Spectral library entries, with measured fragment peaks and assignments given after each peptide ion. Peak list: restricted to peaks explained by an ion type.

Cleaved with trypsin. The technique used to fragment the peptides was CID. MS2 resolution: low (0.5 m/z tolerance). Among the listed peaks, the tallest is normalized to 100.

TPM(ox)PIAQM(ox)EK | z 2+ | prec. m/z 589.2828
	417.03 [4] (y7++)
	423.28 [4] (y3)
	481.41 [11] (y8-H2O++)
	490.37 [100] (y8++)
	538.90 [39] (y9++)
	551.28 [6] (y4)
	556.48 [8] (b5)
	580.08 [17] (prec-H2O++)
	622.33 [17] (y5)
	623.39 [3] (y5 M+1)
	735.39 [4] (y6)
	736.36 [2] (y6 M+1)
	832.45 [72] (y7)
	833.45 [29] (y7 M+1)
	979.47 [11] (y8)
	980.56 [4] (y8 M+1)
Match probability: 99%

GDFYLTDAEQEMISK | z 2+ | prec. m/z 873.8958
	455.22 [6] (a4)
	478.35 [17] (y4)
	483.23 [9] (b4)
	568.35 [9] (a5)
	596.33 [30] (b5)
	597.36 [10] (b5 M+1)
	607.37 [14] (y5)
	679.27 [20] (b6-H2O)
	697.41 [69] (b6)
	705.51 [13] (y12-H2O++)
	714.65 [12] (y12++)
	735.44 [29] (y6)
	736.64 [7] (y6 M+1)
	779.09 [14] (y13-H2O++)
	794.45 [10] (b7-H2O)
	812.48 [13] (b7)
	845.62 [14] (y14++)
	935.44 [43] (y8)
	936.56 [8] (y8 M+1)
	1012.56 [16] (b9)
	1013.46 [8] (b9 M+1)
	1050.49 [66] (y9)
	1051.59 [34] (y9 M+1)
	1133.59 [13] (y10-H2O)
	1140.48 [10] (b10)
	1151.60 [100] (y10)
	1152.61 [57] (y10 M+1)
	1264.65 [36] (y11)
	1265.66 [15] (y11 M+1)
	1269.65 [11] (b11)
	1270.58 [6] (b11 M+1)
	1400.57 [14] (b12)
	1401.62 [9] (b12 M+1)
	1495.79 [9] (b13-H2O)
	1513.68 [30] (b13)
	1514.67 [23] (b13 M+1)
	1600.73 [9] (b14)
Match probability: 99%

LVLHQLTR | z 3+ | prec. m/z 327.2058
	185.16 [14] (a2)
	213.13 [10] (b2)
	384.32 [100] (y6++)
	433.89 [17] (y7++)
	517.34 [2] (y4)
Match probability: 95%

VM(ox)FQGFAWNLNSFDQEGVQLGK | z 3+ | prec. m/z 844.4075
	317.26 [10] (y3)
	428.31 [6] (y4-NH3)
	445.32 [20] (y4)
	522.27 [6] (b4)
	562.30 [4] (b5-NH3)
	601.46 [26] (y6)
	604.49 [5] (y11++)
	661.60 [10] (y12++)
	697.47 [8] (b12-H2O++)
	706.59 [15] (b12++)
	717.84 [9] (y13++)
	726.36 [24] (b6)
	727.34 [10] (b6 M+1)
	730.33 [15] (y7)
	774.92 [12] (y14++)
	797.48 [17] (b7)
	798.44 [5] (b7 M+1)
	868.23 [21] (y15++)
	903.79 [20] (y16++)
	956.53 [4] (y9-NH3)
	965.89 [16] (b16++)
	973.53 [26] (y9)
	974.57 [7] (y9 M+1)
	994.67 [12] (b17++)
	1005.58 [12] (y18++)
	1044.28 [35] (b18++)
	1097.53 [15] (b9)
	1108.13 [27] (b19++)
	1120.65 [11] (y10)
	1121.54 [5] (y10 M+1)
	1134.36 [39] (y20-H2O++)
	1143.36 [11] (y20++)
	1164.82 [100] (b20++)
	1207.71 [11] (y11 or y21-H2O++)
	1210.67 [11] (b10)
	1304.67 [5] (y12-NH3)
	1321.73 [10] (y12)
	1322.74 [6] (y12 M+1)
	1324.79 [8] (b11)
	1325.94 [5] (b11 M+1)
Match probability: 99%

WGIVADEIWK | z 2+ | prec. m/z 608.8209
	244.12 [22] (b2)
	333.19 [11] (y2)
	357.17 [30] (b3)
	446.33 [6] (y3)
	456.22 [16] (b4)
	527.42 [9] (b5)
	575.43 [13] (y4)
	690.35 [21] (y5)
	761.44 [68] (y6)
	762.53 [5] (y6 M+1)
	860.55 [100] (y7)
	861.55 [6] (y7 M+1)
	973.59 [24] (y8)
	1030.65 [13] (y9)
	1070.62 [8] (b9)
Match probability: 99%